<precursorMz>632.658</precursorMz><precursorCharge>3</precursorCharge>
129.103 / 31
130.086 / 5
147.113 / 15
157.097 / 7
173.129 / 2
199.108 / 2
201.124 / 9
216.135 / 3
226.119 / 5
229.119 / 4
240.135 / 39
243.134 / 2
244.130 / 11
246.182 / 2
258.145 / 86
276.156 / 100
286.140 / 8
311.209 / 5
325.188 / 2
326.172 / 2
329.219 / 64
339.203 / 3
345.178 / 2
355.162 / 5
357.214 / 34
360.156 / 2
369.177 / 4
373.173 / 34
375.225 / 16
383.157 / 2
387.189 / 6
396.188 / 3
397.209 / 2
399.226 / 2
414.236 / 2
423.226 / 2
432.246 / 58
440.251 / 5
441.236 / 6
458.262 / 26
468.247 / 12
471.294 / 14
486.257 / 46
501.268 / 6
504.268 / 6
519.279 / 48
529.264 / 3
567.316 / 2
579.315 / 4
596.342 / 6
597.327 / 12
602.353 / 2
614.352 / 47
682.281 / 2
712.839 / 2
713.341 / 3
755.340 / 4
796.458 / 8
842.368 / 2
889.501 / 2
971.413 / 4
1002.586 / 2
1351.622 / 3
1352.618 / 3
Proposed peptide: none found
Precursor neutral mass: 1894.952 Da

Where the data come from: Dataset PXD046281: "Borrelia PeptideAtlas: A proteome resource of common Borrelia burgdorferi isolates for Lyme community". The specimen is from Borreliella burgdorferi. Recorded for this sample: run type: fraction series; strain: B31-5A4; extract: total proteome, high pH reversed-phase fractionation; fraction: fraction 13.